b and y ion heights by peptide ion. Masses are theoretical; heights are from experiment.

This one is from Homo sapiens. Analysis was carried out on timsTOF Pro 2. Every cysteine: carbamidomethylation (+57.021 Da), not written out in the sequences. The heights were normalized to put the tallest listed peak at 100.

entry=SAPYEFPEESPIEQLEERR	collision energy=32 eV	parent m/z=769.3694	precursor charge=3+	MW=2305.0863
# m/z (Th),rel. int. [%],Ion
256.1292,39,b3
415.7276,50,y6 2+
419.1925,21,b4
460.2627,10,y3
548.2351,40,b5
628.8333,33,y10 2+
693.3546,24,y11 2+
695.3035,32,b6
702.3893,12,y5
757.8759,9,y12 2+
792.3563,17,b7
806.4023,100,y13 2+
830.4479,29,y6
879.9365,70,y14 2+
944.4578,38,y15 2+
959.4905,23,y7
1025.9895,45,y16 2+
1066.4945,22,b18 2+
1074.5159,27,y17 2+

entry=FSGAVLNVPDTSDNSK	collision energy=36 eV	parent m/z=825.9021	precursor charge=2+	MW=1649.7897
# m/z (Th),rel. int. [%],Ion
348.1877,36,y3
363.1663,46,b4
462.2347,55,b5
575.3188,31,b6
651.2944,26,y6
689.3617,30,b7
788.4301,54,b8
863.3741,100,y8
885.4828,24,b9
962.4425,25,y9
1000.5098,26,b10
1076.4855,24,y10
1101.5575,13,b11
1188.5895,20,b12
1189.5696,18,y11
1288.6379,21,y12
1359.6750,14,y13
1503.7285,5,y15

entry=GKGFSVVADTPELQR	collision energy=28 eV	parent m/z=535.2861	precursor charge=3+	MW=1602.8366
# m/z (Th),rel. int. [%],Ion
303.1775,13,y2
321.6821,43,y5 2+
338.1949,16,b7 2+
373.7134,17,b8 2+
390.2136,18,b4
416.2616,14,y3
431.2269,19,b9 2+
465.2380,40,y8 2+
477.2456,26,b5
481.7507,29,b10 2+
530.2771,31,b11 2+
545.3042,23,y4
564.3064,19,y10 2+
576.3140,49,b6
642.3569,100,y5
675.3824,43,b7
681.3566,11,y12 2+
743.4046,36,y6
746.4196,30,b8
858.4316,15,y7
861.4465,39,b9
929.4687,34,y8
962.4942,4,b10
1028.5371,18,y9

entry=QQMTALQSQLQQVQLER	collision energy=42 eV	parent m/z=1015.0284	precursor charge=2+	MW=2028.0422
# m/z (Th),rel. int. [%],Ion
257.1244,79,b2
304.1616,46,y2
417.2456,95,y3
545.3042,35,y4
560.2497,72,b5
644.3726,96,y5
673.3338,38,b6
772.4312,64,y6
801.3923,49,b7
888.4244,28,b8
900.4897,62,y7
1013.5738,100,y8
1016.4830,87,b9
1129.5670,73,b10
1141.6324,33,y9
1228.6644,40,y10
1356.7230,26,y11
1469.8071,55,y12
1540.8442,36,y13

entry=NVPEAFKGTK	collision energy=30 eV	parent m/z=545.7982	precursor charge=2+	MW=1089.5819
# m/z (Th),rel. int. [%],Ion
248.1605,2,y2
305.1819,5,y3
311.1714,6,b3
433.2769,5,y4
511.2511,3,b5
580.3453,4,y5
651.3824,6,y6
780.4250,9,y7
877.4778,100,y8

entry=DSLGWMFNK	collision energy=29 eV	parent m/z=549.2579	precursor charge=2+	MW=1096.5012
# m/z (Th),rel. int. [%],Ion
261.1557,49,y2
316.1503,27,b3
373.1718,6,b4
408.2242,37,y3
539.2646,27,y4
725.3439,13,y5
782.3654,100,y6
895.4495,14,y7
982.4815,31,y8

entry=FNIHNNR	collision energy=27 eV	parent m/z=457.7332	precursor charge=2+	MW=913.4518
# m/z (Th),rel. int. [%],Ion
262.1186,62,b2
403.2048,89,y3
540.2637,100,y4
653.3478,44,y5
767.3907,36,y6

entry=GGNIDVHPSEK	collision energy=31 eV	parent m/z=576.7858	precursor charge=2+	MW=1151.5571
# m/z (Th),rel. int. [%],Ion
342.1772,34,b4
363.1874,37,y3
460.2402,84,y4
556.2725,33,b6
597.2991,93,y5
693.3315,62,b7
696.3675,43,y6
811.3945,100,y7
877.4163,32,b9
924.4785,37,y8
1006.4589,36,b10
1038.5215,33,y9

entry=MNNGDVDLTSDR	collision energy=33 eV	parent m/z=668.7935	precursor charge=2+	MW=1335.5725
# m/z (Th),rel. int. [%],Ion
290.1459,35,y2
360.1336,40,b3
377.1779,53,y3
417.1551,20,b4
478.2256,76,y4
532.1820,38,b5
591.3097,100,y5
631.2504,24,b6
706.3366,88,y6
746.2774,39,b7
805.4050,50,y7
859.3615,33,b8
920.4319,51,y8
960.4091,14,b9
977.4534,28,y9
1091.4963,36,y10
1205.5393,20,y11

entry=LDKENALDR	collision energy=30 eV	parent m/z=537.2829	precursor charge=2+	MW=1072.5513
# m/z (Th),rel. int. [%],Ion
229.1183,5,b2
290.1459,11,y2
357.2133,7,b3
403.2299,13,y3
474.2671,25,y4
486.2558,19,b4
588.3100,82,y5
600.2988,10,b5
671.3359,15,b6
717.3526,100,y6
784.4199,5,b7
845.4476,55,y7
899.4469,12,b8
960.4745,28,y8

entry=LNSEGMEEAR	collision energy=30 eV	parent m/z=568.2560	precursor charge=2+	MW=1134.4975
# m/z (Th),rel. int. [%],Ion
228.1343,10,b2
315.1663,19,b3
375.1987,16,y3
444.2089,11,b4
504.2412,23,y4
632.2708,14,b6
635.2817,15,y5
692.3032,100,y6
761.3134,6,b7
821.3458,33,y7
890.3560,7,b8
908.3778,71,y8
1022.4208,23,y9

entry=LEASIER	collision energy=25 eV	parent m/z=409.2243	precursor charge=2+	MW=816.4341
# m/z (Th),rel. int. [%],Ion
243.1339,7,b2
304.1616,4,y2
314.1711,4,b3
401.2031,1,b4
417.2456,8,y3
504.2776,16,y4
514.2871,3,b5
575.3148,100,y5
704.3574,55,y6

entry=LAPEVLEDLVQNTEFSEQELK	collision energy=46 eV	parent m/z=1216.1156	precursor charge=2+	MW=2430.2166
# m/z (Th),rel. int. [%],Ion
389.2395,52,y3
411.2238,65,b4
510.2922,74,b5
517.2980,33,y4
623.3763,46,b6
646.3406,50,y5
733.3727,61,y6
752.4189,100,b7
867.4458,82,b8
880.4411,58,y7
980.5299,65,b9
1009.4836,81,y8
1079.5983,79,b10
1110.5314,12,y9
1207.6569,27,b11
1224.5742,12,y10
1321.6998,45,b12
1352.6328,27,y11
1422.7474,26,b13
1451.7013,37,y12

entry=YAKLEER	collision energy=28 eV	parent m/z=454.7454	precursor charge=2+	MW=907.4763
# m/z (Th),rel. int. [%],Ion
304.1616,91,y2
433.2041,81,y3
546.2882,100,y4
674.3832,34,y5
734.3719,24,b6
745.4203,79,y6